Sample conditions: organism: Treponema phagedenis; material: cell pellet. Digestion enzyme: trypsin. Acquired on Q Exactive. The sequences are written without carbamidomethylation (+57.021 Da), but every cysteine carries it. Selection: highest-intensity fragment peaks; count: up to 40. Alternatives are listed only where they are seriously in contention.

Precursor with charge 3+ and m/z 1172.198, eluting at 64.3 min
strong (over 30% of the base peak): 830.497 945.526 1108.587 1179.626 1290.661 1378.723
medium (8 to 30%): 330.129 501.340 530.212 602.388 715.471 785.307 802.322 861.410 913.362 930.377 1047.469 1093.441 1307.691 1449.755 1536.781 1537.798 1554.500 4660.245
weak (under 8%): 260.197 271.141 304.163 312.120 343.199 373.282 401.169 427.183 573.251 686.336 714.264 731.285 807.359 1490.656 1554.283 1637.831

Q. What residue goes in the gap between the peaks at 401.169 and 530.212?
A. The residue mass of glutamate (E) is 129.043, which matches the gap of 129.043.

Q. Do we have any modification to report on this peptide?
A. Yes, list deamidation on N25.

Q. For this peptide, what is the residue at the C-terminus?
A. Lysine [K].

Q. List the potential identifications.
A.
1. AEEAENSAQYEQSYGGYTSAAQAYN[Deamidated]DLTQIIK, probability 99%

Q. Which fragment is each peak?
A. 260.197 (y2), 271.141 (int(AAQ)), 312.120 (b3-H2O), 330.129 (b3), 343.199 (int(LTQ)), 373.282 (y3), 401.169 (b4), 501.340 (y4), 530.212 (b5), 602.388 (y5), 714.264 (b7-NH3), 715.471 (y6), 731.285 (b7), 802.322 (b8), 830.497 (y7), 913.362 (b9-NH3), 930.377 (b9), 945.526 (y8), 1093.441 (b10), 1108.587 (y9), 1179.626 (y10), 1290.661 (y11-NH3), 1307.691 (y11), 1378.723 (y12), 1449.755 (y13), 1536.781 (y14), 1637.831 (y15)